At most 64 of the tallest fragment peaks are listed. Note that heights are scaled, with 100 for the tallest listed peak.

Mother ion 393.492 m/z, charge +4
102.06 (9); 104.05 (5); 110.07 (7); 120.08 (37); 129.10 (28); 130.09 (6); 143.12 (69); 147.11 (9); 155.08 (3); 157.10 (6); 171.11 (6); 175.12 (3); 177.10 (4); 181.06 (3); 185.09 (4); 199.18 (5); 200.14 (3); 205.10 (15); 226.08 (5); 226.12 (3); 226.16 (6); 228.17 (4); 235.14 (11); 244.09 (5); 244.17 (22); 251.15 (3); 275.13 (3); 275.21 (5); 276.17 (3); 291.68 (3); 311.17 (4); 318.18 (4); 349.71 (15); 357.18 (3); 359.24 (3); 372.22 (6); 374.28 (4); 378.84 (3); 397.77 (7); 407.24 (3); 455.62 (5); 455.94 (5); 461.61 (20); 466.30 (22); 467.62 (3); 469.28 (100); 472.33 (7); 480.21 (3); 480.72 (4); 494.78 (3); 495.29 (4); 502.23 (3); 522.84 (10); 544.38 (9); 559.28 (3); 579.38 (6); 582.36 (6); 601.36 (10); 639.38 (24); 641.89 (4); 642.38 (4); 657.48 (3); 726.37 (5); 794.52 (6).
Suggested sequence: GIENLIHHIGIVKK [very strong, 99%]
Molecular formula: C72H123N21O18
Monoisotopic mass: 1569.9355 Da
Matched intensity: 35%
Bonds covered: 10 of 13
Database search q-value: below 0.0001
Residues the ladder does not order: G1-I2, E3-N4, G10-I11
Fragment annotation:
147.11 → y1
275.21 → y2
374.28 → y3
544.38 → y5
657.48 → y6
794.52 → y7
397.77 → y7(2+)
466.30 → y8(2+)
522.84 → y9(2+)
579.38 → y10(2+)
467.62 → y12(3+)
171.11 → b2
129.10 → y1-H2O
130.09 → y1-NH3
143.12 → a2
357.18 → int(IEN)
102.06 → immonium E
110.07 → immonium H

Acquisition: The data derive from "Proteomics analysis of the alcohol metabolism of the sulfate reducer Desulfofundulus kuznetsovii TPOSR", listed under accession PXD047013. Species of origin: Desulfofundulus sp. TPOSR. Sample conditions: strain: TPOSR (DSM 110707); genome: GCF_011393055.1; material: cells; treatment: lactate (20 mM) as electron donor; time: mid-exponential phase. Digestion of the proteins employed trypsin. The mass spectrometer used was Orbitrap Exploris 480, with HCD as the fragmentation method.